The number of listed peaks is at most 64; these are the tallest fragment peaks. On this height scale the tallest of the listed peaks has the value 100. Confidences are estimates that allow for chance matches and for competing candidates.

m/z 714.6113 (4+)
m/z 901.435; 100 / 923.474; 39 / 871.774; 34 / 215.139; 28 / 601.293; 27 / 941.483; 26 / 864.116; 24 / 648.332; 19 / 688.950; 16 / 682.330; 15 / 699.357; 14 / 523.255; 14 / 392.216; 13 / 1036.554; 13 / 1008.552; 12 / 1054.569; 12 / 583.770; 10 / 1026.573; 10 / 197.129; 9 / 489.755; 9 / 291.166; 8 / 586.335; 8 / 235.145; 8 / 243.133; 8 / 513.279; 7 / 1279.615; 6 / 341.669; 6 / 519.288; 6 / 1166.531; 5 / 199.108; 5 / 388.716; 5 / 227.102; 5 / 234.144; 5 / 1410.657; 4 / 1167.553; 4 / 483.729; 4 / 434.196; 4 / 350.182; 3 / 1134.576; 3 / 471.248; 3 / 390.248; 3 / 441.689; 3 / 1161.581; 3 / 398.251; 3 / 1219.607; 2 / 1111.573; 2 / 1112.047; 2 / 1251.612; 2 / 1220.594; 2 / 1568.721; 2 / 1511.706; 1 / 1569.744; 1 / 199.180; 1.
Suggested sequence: ELWDRLQIPEEEREPVEAIMTGSK (confidence 90%)
Calculated monoisotopic mass: 2854.4171 Da
Intensity explained: 68%
Cleavages seen: 8 of 23
Source protein: Protein regulator of cytokinesis 1 (Prc1, Q99K43)
Protein positions: 245-268
Precursor neutral mass: 2854.416 Da
Order not shown by the fragments: E1-L2, W3-Q7, P9-R13, E14-I19, S23-K24
Fragment ions:
| m/z | ion |
|---|---|
| 234.144 | y2 |
| 291.166 | y3 |
| 392.216 | y4 |
| 523.255 | y5 |
| 1161.581 | y11 |
| 901.435 | y16++ |
| 601.293 | y16+++ |
| 871.774 | y22+++ |
| 243.133 | b2 |
| 941.483 | b7 |
| 471.248 | b7++ |
| 1054.569 | b8 |
| 682.330 | b5-H2O |
| 341.669 | b5-H2O++ |
| 923.474 | b7-H2O |
| 1036.554 | b8-H2O |
| 215.139 | a2 |
| 1026.573 | a8 |
| 197.129 | internal PV |
| 199.108 | internal PE-CO |
| 227.102 | internal PE |
| 398.251 | internal RLQ |
| 513.279 | internal DRLQ |

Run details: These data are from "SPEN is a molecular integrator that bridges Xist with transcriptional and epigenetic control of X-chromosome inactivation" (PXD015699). Sample species: Mus musculus. Sample conditions: material: nuclear extract; extract: GFP-trap immunoprecipitate. Proteins were subjected to digestion with trypsin. Instrument = Q Exactive HF-X; fragmentation = HCD.